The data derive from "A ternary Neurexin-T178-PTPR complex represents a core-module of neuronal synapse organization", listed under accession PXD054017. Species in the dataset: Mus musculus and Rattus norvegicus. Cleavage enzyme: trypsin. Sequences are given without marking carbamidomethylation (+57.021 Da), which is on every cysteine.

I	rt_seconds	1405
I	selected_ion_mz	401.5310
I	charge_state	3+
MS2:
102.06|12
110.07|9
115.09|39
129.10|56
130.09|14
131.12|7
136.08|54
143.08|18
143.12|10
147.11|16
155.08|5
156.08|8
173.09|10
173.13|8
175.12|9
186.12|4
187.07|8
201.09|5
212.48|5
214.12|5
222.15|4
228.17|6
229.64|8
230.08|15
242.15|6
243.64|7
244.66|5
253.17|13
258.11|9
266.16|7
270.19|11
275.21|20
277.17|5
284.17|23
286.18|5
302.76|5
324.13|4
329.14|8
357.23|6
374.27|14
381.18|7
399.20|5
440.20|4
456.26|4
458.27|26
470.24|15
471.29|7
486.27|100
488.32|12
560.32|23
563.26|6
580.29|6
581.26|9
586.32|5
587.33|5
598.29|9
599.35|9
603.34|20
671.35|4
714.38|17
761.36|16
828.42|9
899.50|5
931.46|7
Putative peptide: AAEGLYQAN[+0.9840]HK
Assignment confidence: 99%
Modified residues: deamidation on N9
Mass error: -1.3 ppm
Matched intensity: 41%
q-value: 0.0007
Protein match: Metabotropic glycine receptor (Gpr158, D4A6L0)
Neutral mass: 1201.571 Da
Order not fixed by the main ion series: none
Identified fragments: 129.10 is y1-H2O; 136.08 is immonium Y; 115.09 is a2; 284.17 is y2; 143.08 is b2; 147.11 is y1; 761.36 is y6; 470.24 is y4; 130.09 is y1-NH3; 102.06 is immonium E; 258.11 is int. AEG; 110.07 is immonium H; 581.26 is y5-NH3; 598.29 is y5; 329.14 is b4; 931.46 is y8; 266.16 is y2-H2O; 381.18 is y6++; 399.20 is y3; 324.13 is int. AN[+0.9840]H